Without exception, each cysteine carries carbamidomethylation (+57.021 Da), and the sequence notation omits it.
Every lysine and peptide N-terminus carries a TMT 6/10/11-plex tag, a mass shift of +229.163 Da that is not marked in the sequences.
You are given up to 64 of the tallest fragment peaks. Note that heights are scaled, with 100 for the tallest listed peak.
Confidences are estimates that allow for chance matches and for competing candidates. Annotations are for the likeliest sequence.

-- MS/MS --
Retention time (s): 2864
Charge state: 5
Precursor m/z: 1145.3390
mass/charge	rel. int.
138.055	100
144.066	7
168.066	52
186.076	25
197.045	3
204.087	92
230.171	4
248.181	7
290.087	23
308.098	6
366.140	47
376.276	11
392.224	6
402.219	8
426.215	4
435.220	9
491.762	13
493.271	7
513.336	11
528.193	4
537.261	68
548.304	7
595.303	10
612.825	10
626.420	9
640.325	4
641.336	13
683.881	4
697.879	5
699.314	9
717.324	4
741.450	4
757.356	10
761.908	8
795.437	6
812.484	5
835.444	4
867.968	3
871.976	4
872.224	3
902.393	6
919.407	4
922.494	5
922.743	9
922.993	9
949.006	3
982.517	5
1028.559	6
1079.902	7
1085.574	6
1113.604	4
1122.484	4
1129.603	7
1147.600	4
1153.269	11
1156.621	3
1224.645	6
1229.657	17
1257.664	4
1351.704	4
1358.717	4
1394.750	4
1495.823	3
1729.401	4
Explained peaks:
376.276 → y(1) +K
513.336 → y(2) +H
626.420 → y(3) +I
741.450 → y(4) +D
812.484 → y(5) +A
1028.559 → y(7) +SE
1129.603 → y(8) +T
1257.664 → y(9) +Q
1358.717 → y(10) +T
402.219 → b(2) +GD
640.325 → b(4) +TH
435.220 → b(6)++ +TQ
982.517 → b(7) +I
491.762 → b(7)++
548.304 → b(8)++ +L
1224.645 → b(9) +E
612.825 → b(9)++
641.336 → b(10)++ +G
1394.750 → b(11) +L
697.879 → b(11)++
761.908 → b(12)++ +Q
835.444 → b(13)++ +F
949.006 → b(15)++ +NL
426.215 → b(6)-H2O++
138.055 → HexNAc fragment oxonium
144.066 → HexNAc fragment oxonium
168.066 → HexNAc-2H2O oxonium
186.076 → HexNAc-H2O oxonium
204.087 → HexNAc oxonium
366.140 → HexHexNAc oxonium
528.193 → Hex2HexNAc oxonium
1085.574 → Y0+++
1153.269 → Y1+++
1729.401 → Y1++
230.171 → whole tag
Best hit: GDTHTQILEGLQFNLTQTSEADIHK plus an N-glycan near 2467 Da; its composition is open, taking the precursor as the M+1 isotope peak (90%)

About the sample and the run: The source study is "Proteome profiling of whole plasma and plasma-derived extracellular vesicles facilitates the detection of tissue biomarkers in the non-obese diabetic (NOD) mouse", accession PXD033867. The sample material stems from Mus musculus. Sample conditions: strain: NOD; fraction: HiRIEF fraction 02. Cleaved with trypsin. Fragment spectra were generated by HCD and measured on Q Exactive HF.